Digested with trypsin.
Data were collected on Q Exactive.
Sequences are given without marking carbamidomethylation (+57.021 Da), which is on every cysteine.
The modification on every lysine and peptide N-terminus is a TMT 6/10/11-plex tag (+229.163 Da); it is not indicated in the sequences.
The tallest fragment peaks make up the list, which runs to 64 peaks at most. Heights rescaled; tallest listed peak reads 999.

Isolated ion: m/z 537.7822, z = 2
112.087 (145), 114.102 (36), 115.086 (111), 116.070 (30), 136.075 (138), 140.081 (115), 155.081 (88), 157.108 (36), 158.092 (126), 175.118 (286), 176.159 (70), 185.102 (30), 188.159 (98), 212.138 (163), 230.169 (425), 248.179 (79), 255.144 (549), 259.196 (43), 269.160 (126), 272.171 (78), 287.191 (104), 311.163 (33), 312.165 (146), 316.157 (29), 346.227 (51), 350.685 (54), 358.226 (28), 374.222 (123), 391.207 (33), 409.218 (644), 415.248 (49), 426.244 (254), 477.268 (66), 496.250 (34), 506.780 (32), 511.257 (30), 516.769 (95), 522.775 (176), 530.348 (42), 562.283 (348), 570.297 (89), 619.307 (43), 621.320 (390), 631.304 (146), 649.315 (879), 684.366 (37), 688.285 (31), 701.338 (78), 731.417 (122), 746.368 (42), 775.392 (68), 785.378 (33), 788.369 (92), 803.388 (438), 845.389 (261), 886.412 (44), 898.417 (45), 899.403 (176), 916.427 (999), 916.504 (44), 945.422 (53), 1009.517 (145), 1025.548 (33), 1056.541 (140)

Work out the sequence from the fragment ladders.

The precursor at m/z 537.7822 with charge 2+ has a neutral mass of 1073.550 Da.

Here is the y series, read from the C-terminus and starting from water plus a proton (19.018):
y1 175.118: +156.100 = R
y2 272.171: +97.053 = P
y4 426.244: +154.073 = a gap that fits G + P (order open)
y6 570.297: +144.053 = a gap that fits G + S (order open)
y7 701.338: +131.041 = M
y8 788.369: +87.031 = S
From the final y ion to the full peptide (MH+): 286.19 = G with the terminal +229.16

b series, read from the N-terminus, starting from a proton (1.007):
b1 287.191: +286.184 = G with the terminal +229.16
b2 374.222: +87.031 = S
b4 562.283: +188.061 = a gap that fits G + M, or S + T (order open)
b5 649.315: +87.032 = S
b6 746.368: +97.053 = P
b7 803.388: +57.020 = G
From the last b ion to the whole peptide (MH+ - H2O): 253.16 = a gap that fits P + R (order open)

Joining the ladders at b 562.283 and y 570.297: 57.02 = G

GSMGSPGPR, calculated mass 1073.549 Da, is the peptide that was matched.

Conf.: confident
Ions assigned: 112.087 (immonium R-NH3), 155.081 (int(PG)), 157.108 (y1-H2O), 158.092 (y1-NH3), 175.118 (y1), 230.169 (whole tag), 255.144 (y2-NH3), 259.196 (a1), 272.171 (y2), 287.191 (b1), 312.165 (y3-NH3), 346.227 (a2), 374.222 (b2), 409.218 (y4-NH3), 426.244 (y4), 477.268 (a3), 496.250 (y5-NH3), 562.283 (b4), 570.297 (y6), 621.320 (a5), 631.304 (b5-H2O), 649.315 (b5), 701.338 (y7), 746.368 (b6), 775.392 (a7), 785.378 (b7-H2O), 788.369 (y8), 803.388 (b7)